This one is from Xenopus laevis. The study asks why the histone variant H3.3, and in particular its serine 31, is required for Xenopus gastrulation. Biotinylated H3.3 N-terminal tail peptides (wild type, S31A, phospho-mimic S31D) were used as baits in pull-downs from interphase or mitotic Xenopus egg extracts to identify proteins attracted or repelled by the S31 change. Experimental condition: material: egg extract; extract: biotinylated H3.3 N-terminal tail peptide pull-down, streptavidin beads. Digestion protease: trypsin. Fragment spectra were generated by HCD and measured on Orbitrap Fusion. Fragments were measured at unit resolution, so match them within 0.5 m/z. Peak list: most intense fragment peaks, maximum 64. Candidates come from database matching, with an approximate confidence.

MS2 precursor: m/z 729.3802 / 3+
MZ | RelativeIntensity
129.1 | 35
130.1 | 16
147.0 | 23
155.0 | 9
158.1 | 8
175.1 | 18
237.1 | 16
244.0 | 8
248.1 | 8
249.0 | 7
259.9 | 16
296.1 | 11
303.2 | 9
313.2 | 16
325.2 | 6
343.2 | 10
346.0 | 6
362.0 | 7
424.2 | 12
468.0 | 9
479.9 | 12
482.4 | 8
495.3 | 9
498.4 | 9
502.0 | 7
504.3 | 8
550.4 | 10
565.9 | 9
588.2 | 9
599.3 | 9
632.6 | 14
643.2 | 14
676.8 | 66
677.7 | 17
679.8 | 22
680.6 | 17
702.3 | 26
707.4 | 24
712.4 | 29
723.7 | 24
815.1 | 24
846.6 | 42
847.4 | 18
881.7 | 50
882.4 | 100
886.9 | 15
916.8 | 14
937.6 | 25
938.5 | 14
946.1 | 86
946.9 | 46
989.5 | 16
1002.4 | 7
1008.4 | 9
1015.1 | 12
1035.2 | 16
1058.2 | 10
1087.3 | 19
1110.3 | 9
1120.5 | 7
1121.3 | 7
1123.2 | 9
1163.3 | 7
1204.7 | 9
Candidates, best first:
- ASHQAMLQQRPPPQALEQR (very high)
Mods: none
Molecular formula: C92H152N32O28S
Precursor mass error: +0.6 ppm
Explained intensity: 36%
Bonds covered: 8 of 18
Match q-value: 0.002
Protein: Ubinuclein-2 (ubn2.L, A0A974D4G4)
Organism: Xenopus laevis
Observed mass: 2185.119 Da
Annotated peaks: [(158.1, "y1-NH3"), (175.1, "y1"), (248.1, "b5²⁺"), (296.1, "b3"), (303.2, "y2"), (424.2, "b4"), (495.3, "b5"), (498.4, "b9²⁺"), (599.3, "y5-NH3"), (676.8, "y17³⁺"), (723.7, "precursor-H2O³⁺"), (846.6, "y14²⁺"), (882.4, "y15²⁺"), (946.1, "y16²⁺"), (1058.2, "y18²⁺")]